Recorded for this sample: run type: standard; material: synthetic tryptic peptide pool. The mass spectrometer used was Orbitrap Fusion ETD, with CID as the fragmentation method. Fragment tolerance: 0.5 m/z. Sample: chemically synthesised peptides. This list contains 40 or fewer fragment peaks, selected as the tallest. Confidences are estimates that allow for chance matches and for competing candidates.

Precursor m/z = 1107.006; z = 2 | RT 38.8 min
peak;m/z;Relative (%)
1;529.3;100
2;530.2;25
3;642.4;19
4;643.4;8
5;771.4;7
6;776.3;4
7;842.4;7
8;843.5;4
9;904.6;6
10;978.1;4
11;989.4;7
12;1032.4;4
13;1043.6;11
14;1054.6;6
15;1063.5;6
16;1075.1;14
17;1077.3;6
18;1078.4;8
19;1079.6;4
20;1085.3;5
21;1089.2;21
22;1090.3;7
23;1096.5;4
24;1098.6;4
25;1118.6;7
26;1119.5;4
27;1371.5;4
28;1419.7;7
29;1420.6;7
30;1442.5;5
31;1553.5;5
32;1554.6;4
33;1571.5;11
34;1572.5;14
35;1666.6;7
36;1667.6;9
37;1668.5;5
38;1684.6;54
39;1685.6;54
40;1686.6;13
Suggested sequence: EYLMQESDVEM[Oxidation]AEIPASVR - very likely
Chemical formula: C93H149N23O35S2
Calculated monoisotopic mass: 2212.0028 Da
Cleavages seen: 7 of 18
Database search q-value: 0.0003
Observed mass: 2211.997 Da
Residues whose order the peaks leave open: E1-E6, S7-V9, P15-R19
Assignments: [(529.3, "y5"), (530.2, "y5 M+1"), (642.4, "y6"), (643.4, "y6 M+1"), (771.4, "y7"), (776.3, "b6-18"), (842.4, "y8"), (843.5, "y8 M+1"), (989.4, "y9"), (1077.3, "b9-18"), (1078.4, "b9-17"), (1079.6, "b9-17 M+1"), (1118.6, "y10"), (1119.5, "y10 M+1"), (1371.5, "b11"), (1419.7, "y13"), (1420.6, "y13 M+1"), (1442.5, "b12"), (1553.5, "b13-18"), (1571.5, "b13"), (1666.6, "b14-18"), (1667.6, "b14-17"), (1668.5, "b14-17 M+1"), (1684.6, "b14"), (1685.6, "b14 M+1")]